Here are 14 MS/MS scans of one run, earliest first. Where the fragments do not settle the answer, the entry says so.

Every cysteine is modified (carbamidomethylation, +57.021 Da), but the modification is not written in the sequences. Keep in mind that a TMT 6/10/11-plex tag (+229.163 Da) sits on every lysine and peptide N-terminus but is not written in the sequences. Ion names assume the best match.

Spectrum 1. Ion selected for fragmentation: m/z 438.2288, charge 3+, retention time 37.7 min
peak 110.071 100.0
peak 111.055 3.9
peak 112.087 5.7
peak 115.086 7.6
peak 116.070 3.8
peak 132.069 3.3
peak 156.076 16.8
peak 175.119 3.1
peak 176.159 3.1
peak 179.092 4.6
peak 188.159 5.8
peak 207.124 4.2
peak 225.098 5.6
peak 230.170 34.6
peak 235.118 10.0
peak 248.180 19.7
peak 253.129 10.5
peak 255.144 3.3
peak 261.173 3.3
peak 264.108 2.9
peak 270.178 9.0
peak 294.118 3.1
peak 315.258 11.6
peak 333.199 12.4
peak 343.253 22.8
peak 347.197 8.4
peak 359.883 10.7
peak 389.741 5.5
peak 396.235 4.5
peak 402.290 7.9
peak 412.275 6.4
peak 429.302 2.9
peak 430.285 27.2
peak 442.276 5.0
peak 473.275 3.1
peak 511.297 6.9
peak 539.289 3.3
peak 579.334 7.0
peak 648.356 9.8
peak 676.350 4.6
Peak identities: {"156.076": "y1", "253.129": "y2", "579.334": "y5", "343.253": "b1", "430.285": "b2", "235.118": "y2-H2O", "648.356": "y6-H3PO4", "412.275": "b2-H2O", "347.197": "b5-H3PO4 2+", "315.258": "a1", "402.290": "a2", "225.098": "SH internal", "110.071": "H immonium", "112.087": "R-NH3 immonium", "230.170": "tag ion"}
Leading candidate: LSHS[+79.9663]GLRPH (very strong, 98%)
Observed mass: 1311.665 Da

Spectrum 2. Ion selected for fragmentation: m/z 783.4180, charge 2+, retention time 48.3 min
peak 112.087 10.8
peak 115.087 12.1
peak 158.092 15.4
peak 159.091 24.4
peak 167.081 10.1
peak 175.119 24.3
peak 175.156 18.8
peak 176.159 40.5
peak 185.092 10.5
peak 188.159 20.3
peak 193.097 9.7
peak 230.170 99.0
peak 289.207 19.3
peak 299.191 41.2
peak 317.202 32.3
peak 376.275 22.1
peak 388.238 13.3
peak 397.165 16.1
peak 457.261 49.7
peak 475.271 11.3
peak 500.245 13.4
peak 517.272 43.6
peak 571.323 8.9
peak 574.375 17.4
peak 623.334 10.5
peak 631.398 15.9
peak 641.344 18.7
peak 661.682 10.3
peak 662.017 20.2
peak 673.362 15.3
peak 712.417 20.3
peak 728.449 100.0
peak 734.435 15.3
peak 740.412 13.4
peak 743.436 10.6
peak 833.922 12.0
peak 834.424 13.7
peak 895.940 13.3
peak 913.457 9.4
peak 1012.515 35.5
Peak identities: {"376.275": "y1", "574.375": "y3", "631.398": "y4", "728.449": "y5", "317.202": "b1", "388.238": "b2", "475.271": "b3", "457.261": "b3-H2O", "641.344": "b5-H3PO4", "740.412": "b6-H3PO4", "289.207": "a1", "734.435": "precursor-H3PO4 2+", "230.170": "tag ion"}
Leading candidate: SASPS[+79.9663]VPGPTK (moderate, 65%); alternatively SAS[+79.9663]PSVPGPTK (very weak, 30%)
The peaks do not settle the modification site.
Observed mass: 1564.821 Da

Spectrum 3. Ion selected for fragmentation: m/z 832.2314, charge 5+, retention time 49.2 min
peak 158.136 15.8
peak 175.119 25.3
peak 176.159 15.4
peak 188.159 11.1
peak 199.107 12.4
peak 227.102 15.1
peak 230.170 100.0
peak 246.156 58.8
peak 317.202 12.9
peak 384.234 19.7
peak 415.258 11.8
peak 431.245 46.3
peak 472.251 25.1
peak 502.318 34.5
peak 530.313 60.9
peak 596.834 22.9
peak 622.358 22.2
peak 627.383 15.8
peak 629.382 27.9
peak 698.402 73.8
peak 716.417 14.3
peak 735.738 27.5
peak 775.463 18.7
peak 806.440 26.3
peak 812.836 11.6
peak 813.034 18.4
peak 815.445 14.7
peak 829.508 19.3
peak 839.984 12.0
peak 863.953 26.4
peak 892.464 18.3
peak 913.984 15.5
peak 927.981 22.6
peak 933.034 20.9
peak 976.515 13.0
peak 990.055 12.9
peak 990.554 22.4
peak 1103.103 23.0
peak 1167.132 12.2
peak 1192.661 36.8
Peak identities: {"175.119": "y1", "246.156": "y2", "472.251": "y4", "829.508": "y5", "415.258": "y5 2+", "1192.661": "y8", "596.834": "y8 2+", "775.463": "y9 2+", "839.984": "y10 2+", "933.034": "y12 2+", "622.358": "y12 3+", "990.055": "y13 2+", "1103.103": "y15 2+", "735.738": "y15 3+", "1167.132": "y17 2+", "317.202": "b1", "431.245": "b2", "530.313": "b3", "629.382": "b4", "716.417": "b5", "698.402": "b5-H2O", "627.383": "b8-H3PO4 2+", "806.440": "b11-H3PO4 2+", "863.953": "b12-H3PO4 2+", "892.464": "b13-H3PO4 2+", "927.981": "b14-H3PO4 2+", "976.515": "b15-H3PO4 2+", "502.318": "a3", "199.107": "PE-CO internal", "227.102": "PE internal", "230.170": "tag ion", "990.554": "y13 2+ iso1"}
Leading candidate: SNVVSPT[+79.9663]KNEDN[+0.9840]GAPENSVEKPHEKPEAR (strong, 90%)
Observed mass: 4156.121 Da

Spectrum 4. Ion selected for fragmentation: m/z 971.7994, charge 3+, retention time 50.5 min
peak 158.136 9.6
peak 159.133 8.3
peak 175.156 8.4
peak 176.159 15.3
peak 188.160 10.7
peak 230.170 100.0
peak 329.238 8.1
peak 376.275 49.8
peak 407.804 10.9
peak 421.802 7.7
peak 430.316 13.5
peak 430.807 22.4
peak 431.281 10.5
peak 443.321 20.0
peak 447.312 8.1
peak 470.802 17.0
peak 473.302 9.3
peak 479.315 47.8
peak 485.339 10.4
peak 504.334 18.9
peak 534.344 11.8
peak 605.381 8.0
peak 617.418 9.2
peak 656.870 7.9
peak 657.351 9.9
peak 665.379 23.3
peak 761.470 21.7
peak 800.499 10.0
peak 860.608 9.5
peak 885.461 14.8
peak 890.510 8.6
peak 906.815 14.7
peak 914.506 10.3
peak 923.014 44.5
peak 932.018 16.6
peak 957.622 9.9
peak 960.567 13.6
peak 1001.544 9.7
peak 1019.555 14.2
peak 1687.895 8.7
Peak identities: {"376.275": "y1", "504.334": "y2", "617.418": "y3", "761.470": "y5", "890.510": "y6", "1019.555": "y7", "329.238": "b1", "485.339": "b2", "421.802": "b3 2+", "957.622": "b4", "479.315": "b4 2+", "1001.544": "y7-H2O", "470.802": "b4-NH3 2+", "665.379": "b8-H3PO4 2+", "230.170": "tag ion"}
Leading candidate: VRKN[+0.9840]S[+79.9663]STDQGS[+79.9663]DEEGSLQK (strong, 90%)
Observed mass: 2912.376 Da

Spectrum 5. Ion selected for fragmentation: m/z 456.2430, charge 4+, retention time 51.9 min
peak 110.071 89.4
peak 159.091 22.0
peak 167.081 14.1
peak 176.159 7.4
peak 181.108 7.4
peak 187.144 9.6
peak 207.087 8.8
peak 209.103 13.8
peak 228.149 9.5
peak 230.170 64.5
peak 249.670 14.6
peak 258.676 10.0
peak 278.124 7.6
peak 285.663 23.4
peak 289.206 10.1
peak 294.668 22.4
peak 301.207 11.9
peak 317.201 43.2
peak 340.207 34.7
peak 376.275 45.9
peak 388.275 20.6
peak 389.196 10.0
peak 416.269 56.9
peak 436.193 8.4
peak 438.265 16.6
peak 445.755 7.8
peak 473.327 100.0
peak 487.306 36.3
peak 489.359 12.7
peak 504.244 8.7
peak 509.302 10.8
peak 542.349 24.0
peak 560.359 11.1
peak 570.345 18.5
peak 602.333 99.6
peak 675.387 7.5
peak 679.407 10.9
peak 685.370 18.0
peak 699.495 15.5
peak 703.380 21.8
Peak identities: {"376.275": "y1", "473.327": "y2", "389.196": "y4 2+", "317.201": "b1", "416.269": "b2", "487.306": "b3", "602.333": "b4", "703.380": "b5", "542.349": "y3-H3PO4", "679.407": "y4-H3PO4", "340.207": "y4-H3PO4 2+", "685.370": "b5-H2O", "289.206": "a1", "388.275": "a2", "675.387": "a5", "181.108": "AH-CO internal", "209.103": "AH internal", "110.071": "H immonium", "230.170": "tag ion"}
Leading candidate: SVADTLGTAHS[+79.9663]PK (very strong, 99%)
Observed mass: 1820.943 Da

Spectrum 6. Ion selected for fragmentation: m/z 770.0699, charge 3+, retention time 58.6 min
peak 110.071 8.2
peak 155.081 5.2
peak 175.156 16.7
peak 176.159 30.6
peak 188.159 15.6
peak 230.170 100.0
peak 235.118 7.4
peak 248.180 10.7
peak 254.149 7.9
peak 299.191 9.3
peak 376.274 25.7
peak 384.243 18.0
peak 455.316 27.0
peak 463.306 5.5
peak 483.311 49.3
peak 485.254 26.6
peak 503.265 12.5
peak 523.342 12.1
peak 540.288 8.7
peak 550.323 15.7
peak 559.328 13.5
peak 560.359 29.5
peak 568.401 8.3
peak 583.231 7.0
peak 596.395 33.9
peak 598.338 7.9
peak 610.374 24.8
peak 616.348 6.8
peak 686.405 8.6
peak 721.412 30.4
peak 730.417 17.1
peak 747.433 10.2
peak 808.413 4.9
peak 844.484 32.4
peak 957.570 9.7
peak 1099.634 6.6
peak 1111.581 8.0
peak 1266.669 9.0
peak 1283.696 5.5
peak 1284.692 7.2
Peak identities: {"376.274": "y1", "463.306": "y2", "560.359": "y3", "384.243": "b2", "483.311": "b3", "596.395": "b4", "686.405": "y5-H3PO4", "1099.634": "y9-H3PO4", "550.323": "y9-H3PO4 2+", "455.316": "a3", "568.401": "a4", "230.170": "tag ion"}
Leading candidate: PGVIPSESNGLSRGS[+79.9663]PSK via the M+1 peak (very weak, 30%); alternatively PGVIPSES[+79.9663]N[+0.9840]GLSRGSPSK (very weak, 25%); alternatively PGVIPS[+79.9663]ESNGLSRGSPSK via the M+1 peak (very weak, 15%); alternatively PGVIPSES[+79.9663]NGLSRGSPSK via the M+1 peak (very weak, 10%); alternatively other (very weak, 20%)
Observed mass: 2307.188 Da (M+1 peak)

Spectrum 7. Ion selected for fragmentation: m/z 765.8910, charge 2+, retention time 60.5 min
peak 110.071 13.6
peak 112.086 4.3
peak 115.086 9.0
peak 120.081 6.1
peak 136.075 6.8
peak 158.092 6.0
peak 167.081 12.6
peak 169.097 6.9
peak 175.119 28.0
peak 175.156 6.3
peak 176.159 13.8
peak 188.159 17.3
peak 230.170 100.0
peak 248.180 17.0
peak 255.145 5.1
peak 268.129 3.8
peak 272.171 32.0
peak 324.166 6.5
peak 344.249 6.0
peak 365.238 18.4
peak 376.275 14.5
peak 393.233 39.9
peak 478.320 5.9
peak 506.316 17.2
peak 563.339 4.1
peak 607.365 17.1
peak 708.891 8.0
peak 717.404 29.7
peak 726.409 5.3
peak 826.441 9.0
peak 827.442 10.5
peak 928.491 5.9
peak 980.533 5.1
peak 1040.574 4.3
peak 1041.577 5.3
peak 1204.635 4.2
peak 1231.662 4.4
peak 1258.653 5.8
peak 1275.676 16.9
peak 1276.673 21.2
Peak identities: {"175.119": "y1", "272.171": "y2", "393.233": "b1", "506.316": "b2", "607.365": "b3", "158.092": "y1-NH3", "255.145": "y2-NH3", "826.441": "y8-H3PO4", "1040.574": "y10-H3PO4", "365.238": "a1", "478.320": "a2", "112.086": "R-NH3 immonium", "136.075": "Y immonium", "230.170": "tag ion", "1041.577": "y10-H3PO4 iso1"}
Leading candidate: YITPSTSLS[+79.9663]PR (weak, 60%); alternatively YITPSTS[+79.9663]LSPR (very weak, 15%); alternatively YITPS[+79.9663]TSLSPR (very weak, 15%); alternatively YITPST[+79.9663]SLSPR (very weak, 10%)
The peaks do not settle the modification site.
Observed mass: 1529.767 Da

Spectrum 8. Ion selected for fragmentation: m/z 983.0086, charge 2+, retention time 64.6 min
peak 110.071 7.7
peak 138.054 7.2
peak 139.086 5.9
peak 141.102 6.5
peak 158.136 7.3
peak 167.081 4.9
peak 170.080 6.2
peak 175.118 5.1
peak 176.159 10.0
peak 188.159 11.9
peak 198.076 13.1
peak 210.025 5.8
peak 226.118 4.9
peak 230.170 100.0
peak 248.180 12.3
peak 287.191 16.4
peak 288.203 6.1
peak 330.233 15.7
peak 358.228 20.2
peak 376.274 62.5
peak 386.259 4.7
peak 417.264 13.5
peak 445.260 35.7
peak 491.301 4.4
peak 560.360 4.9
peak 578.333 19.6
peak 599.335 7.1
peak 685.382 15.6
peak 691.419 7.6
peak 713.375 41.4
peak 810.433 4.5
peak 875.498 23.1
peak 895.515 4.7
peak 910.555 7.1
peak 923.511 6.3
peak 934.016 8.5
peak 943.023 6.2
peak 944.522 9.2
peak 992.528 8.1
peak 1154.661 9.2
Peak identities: {"376.274": "y1", "491.301": "y2", "578.333": "y3", "691.419": "y4", "875.498": "y6", "287.191": "b1", "358.228": "b2", "445.260": "b3", "599.335": "b5", "713.375": "b6", "810.433": "b7", "923.511": "b8", "944.522": "y7-H3PO4", "1154.661": "y9-H3PO4", "992.528": "b9-H3PO4", "330.233": "a2", "417.264": "a3", "685.382": "a6", "895.515": "a8", "934.016": "precursor-H3PO4 2+", "230.170": "tag ion"}
Leading candidate: GASPGNPLS[+79.9663]PSLSDK (very strong, 99%)
Observed mass: 1964.003 Da

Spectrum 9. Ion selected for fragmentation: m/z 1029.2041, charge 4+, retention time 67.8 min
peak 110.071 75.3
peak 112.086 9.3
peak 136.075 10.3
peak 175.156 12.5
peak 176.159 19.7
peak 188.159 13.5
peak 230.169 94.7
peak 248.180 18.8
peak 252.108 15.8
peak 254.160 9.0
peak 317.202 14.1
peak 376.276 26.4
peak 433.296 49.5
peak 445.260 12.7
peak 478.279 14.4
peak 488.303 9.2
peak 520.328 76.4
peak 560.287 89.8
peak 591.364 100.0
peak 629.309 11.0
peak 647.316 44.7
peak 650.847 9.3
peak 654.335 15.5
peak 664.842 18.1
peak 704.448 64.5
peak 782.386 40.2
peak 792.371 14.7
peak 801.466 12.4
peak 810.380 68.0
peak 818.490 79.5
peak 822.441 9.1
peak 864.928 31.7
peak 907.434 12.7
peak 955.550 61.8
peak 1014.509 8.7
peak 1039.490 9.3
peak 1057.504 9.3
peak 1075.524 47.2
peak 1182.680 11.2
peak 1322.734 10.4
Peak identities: {"376.276": "y1", "433.296": "y2", "520.328": "y3", "591.364": "y4", "704.448": "y5", "818.490": "y6", "955.550": "y7", "478.279": "y7 2+", "1182.680": "y9", "317.202": "b1", "445.260": "b2", "560.287": "b3", "647.316": "b4", "810.380": "b5", "907.434": "b6", "801.466": "y6-NH3", "629.309": "b4-H2O", "792.371": "b5-H2O", "1075.524": "b8-H3PO4", "664.842": "b10-H3PO4 2+", "782.386": "a5", "252.108": "HN internal", "254.160": "PR internal", "110.071": "H immonium", "112.086": "R-NH3 immonium", "136.075": "Y immonium", "230.169": "tag ion"}
Leading candidate: SQDSYPVS[+79.9663]PRPFSS[+79.9663]PSM[+15.9949]S[+79.9663]PSHGMNIHNLASGK (very weak, 30%); alternatively SQDSYPVS[+79.9663]PRPFSSPSM[+15.9949]S[+79.9663]PS[+79.9663]HGMNIHNLASGK (very weak, 15%); alternatively SQDSYPVS[+79.9663]PRPFS[+79.9663]S[+79.9663]PSM[+15.9949]SPSHGMNIHNLASGK (very weak, 10%); alternatively SQDSYPVS[+79.9663]PRPFSS[+79.9663]PSM[+15.9949]SPS[+79.9663]HGMNIHNLASGK (very weak, 10%); alternatively other (very weak, 35%)
The peaks do not settle the modification site.
Observed mass: 4112.787 Da

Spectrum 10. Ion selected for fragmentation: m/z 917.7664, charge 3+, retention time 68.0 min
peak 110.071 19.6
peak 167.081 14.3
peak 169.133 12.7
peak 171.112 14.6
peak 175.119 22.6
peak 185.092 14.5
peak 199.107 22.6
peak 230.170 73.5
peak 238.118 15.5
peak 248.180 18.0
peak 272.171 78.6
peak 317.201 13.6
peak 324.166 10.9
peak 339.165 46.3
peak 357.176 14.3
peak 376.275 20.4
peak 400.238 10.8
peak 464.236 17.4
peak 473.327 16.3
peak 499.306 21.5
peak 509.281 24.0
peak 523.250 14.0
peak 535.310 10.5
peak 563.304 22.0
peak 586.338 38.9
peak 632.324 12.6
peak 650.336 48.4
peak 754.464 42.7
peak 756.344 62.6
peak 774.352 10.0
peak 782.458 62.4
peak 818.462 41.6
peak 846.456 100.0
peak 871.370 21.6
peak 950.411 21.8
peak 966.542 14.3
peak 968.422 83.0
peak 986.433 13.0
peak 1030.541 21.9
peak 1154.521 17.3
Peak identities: {"175.119": "y1", "272.171": "y2", "317.201": "b1", "464.236": "b2", "563.304": "b3", "650.336": "b4", "846.456": "b6", "1030.541": "b8", "509.281": "y5-H3PO4", "756.344": "y7-H3PO4", "871.370": "y8-H3PO4", "968.422": "y9-H3PO4", "1154.521": "y11-H3PO4", "400.238": "b2-CH4SO", "499.306": "b3-CH4SO", "586.338": "b4-CH4SO", "632.324": "b4-H2O", "782.458": "b6-CH4SO", "966.542": "b8-CH4SO", "535.310": "a3", "818.462": "a6", "167.081": "SP-H2O internal", "171.112": "PT-CO internal", "185.092": "SP internal", "199.107": "PT internal", "357.176": "PTGT internal", "230.170": "tag ion"}
Leading candidate: SM[+15.9949]VSPVPSPTGTISVPN[+0.9840]SCPAS[+79.9663]PR (strong, 90%)
Observed mass: 2750.277 Da

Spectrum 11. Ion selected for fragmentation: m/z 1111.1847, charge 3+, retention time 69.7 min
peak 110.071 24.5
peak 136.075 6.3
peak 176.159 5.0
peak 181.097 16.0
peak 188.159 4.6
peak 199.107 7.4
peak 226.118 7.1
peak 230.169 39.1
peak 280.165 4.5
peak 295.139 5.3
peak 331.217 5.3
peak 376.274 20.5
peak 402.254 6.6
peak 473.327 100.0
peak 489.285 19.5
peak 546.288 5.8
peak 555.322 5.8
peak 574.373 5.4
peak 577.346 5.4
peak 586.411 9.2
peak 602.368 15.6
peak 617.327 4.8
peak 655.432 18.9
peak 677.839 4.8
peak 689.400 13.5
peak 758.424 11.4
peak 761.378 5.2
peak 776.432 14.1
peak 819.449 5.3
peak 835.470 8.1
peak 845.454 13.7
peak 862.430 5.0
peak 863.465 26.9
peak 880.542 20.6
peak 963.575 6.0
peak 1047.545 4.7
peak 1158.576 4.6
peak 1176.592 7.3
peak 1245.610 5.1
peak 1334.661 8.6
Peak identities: {"376.274": "y1", "577.346": "y3", "819.449": "y5", "546.288": "b3", "617.327": "b4", "761.378": "b6", "862.430": "b7", "1176.592": "b10", "1158.576": "b10-H2O", "1245.610": "b11-H3PO4", "110.071": "H immonium", "230.169": "tag ion"}
Leading candidate: MGQAGSTISNS[+79.9663]HAQPFDFPDDNQNSK (weak, 45%); alternatively MGQAGSTIS[+79.9663]NSHAQPFDFPDDNQNSK (weak, 40%); alternatively other (very weak, 15%)
The peaks do not settle the modification site.
Observed mass: 3330.532 Da

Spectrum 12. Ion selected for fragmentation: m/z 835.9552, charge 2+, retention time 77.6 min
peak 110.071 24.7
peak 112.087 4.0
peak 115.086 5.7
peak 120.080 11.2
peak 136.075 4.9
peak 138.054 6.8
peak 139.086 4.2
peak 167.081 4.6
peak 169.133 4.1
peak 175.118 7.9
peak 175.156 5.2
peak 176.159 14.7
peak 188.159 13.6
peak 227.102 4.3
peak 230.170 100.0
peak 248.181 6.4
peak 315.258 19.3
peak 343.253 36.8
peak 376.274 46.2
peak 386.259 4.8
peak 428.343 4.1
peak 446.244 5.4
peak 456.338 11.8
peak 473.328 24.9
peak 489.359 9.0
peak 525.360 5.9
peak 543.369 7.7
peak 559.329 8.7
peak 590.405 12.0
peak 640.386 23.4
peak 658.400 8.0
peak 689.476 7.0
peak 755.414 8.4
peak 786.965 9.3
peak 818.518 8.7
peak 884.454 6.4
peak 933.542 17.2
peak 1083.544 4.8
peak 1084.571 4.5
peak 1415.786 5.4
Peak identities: {"376.274": "y1", "489.359": "y2", "590.405": "y3", "689.476": "y4", "818.518": "y5", "933.542": "y6", "343.253": "b1", "456.338": "b2", "525.360": "b3-H3PO4", "640.386": "b4-H3PO4", "755.414": "b5-H3PO4", "884.454": "b6-H3PO4", "1084.571": "b8-H3PO4", "315.258": "a1", "428.343": "a2", "786.965": "precursor-H3PO4 2+", "230.170": "tag ion"}
Leading candidate: LLS[+79.9663]N[+0.9840]DEVTIK (strong, 90%)
Observed mass: 1669.896 Da

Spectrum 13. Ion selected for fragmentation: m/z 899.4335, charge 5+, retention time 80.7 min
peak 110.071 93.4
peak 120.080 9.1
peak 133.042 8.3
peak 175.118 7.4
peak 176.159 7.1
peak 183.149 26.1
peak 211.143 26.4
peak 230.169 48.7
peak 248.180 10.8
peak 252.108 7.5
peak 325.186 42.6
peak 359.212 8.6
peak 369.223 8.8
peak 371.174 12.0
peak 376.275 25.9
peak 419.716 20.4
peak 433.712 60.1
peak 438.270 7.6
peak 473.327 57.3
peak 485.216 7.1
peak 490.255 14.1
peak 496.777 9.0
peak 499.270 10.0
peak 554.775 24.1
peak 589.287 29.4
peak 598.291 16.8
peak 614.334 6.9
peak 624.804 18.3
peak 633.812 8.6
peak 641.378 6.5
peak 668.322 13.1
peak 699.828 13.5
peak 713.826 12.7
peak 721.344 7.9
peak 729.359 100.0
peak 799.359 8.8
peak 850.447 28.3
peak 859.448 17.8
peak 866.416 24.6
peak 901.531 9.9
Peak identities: {"376.275": "y1", "473.327": "y2", "496.777": "y6 2+", "359.212": "b1", "614.334": "b4", "729.359": "b5", "866.416": "b6", "433.712": "b6 2+", "490.255": "b7 2+", "554.775": "b8 2+", "598.291": "b9 2+", "633.812": "b10 2+", "713.826": "b11 2+", "589.287": "b9-H2O 2+", "624.804": "b10-H2O 2+", "183.149": "PL-CO internal", "211.143": "PL internal", "252.108": "NH internal", "325.186": "PLN internal", "371.174": "CPL internal", "438.270": "PLNL internal", "485.216": "CPLN internal", "110.071": "H immonium", "133.042": "C(cam) immonium", "230.169": "tag ion"}
Leading candidate: EGPTDHLESACPLNLPLQNNHTAADMYLS[+79.9663]PVRS[+79.9663]PK via the M+2 peak (weak, 55%); alternatively EGPTDHLESACPLNLPLQNNHTAADMY[+79.9663]LSPVRS[+79.9663]PK via the M+2 peak (very weak, 20%); alternatively EGPTDHLESACPLNLPLQNNHT[+79.9663]AADMYLSPVRS[+79.9663]PK via the M+2 peak (very weak, 10%); alternatively other (very weak, 15%)
The peaks do not settle the modification site.
Observed mass: 4492.131 Da (M+2 peak)

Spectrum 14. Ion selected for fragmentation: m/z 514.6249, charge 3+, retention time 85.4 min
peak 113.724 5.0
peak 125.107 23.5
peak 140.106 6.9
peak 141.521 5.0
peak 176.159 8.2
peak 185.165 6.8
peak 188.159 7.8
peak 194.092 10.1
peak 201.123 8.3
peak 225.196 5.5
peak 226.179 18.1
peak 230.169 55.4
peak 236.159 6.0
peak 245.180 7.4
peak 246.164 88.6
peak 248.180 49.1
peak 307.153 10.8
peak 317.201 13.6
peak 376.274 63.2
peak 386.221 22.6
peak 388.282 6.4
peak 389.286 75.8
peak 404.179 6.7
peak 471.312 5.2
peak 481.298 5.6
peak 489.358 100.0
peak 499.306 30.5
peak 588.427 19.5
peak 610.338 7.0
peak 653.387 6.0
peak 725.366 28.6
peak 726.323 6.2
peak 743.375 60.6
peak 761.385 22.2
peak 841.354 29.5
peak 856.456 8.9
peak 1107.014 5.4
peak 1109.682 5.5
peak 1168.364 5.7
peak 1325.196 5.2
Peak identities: {"376.274": "y1", "489.358": "y2", "245.180": "y2 2+", "588.427": "y3", "317.201": "b1", "726.323": "b4", "841.354": "b5", "386.221": "b2-H3PO4", "499.306": "b3-H3PO4", "743.375": "b5-H3PO4", "856.456": "b6-H3PO4", "230.169": "tag ion"}
Leading candidate: SS[+79.9663]LEDLVLK (very strong, 98%)
Observed mass: 1540.853 Da

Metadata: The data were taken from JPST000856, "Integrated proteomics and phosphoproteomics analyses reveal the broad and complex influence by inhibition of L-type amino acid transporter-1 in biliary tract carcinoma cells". Sample: Homo sapiens. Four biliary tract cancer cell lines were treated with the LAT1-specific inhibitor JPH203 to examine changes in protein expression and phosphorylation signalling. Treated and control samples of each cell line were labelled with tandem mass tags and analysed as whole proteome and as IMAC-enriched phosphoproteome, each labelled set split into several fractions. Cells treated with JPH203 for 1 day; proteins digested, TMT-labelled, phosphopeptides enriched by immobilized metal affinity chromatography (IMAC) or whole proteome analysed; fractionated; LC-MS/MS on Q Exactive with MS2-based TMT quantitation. The sample: strain: KKU-100; material: biliary tract cancer cells; extract: IMAC phosphopeptide enrichment. For digestion, trypsin was used. The data come from Q Exactive.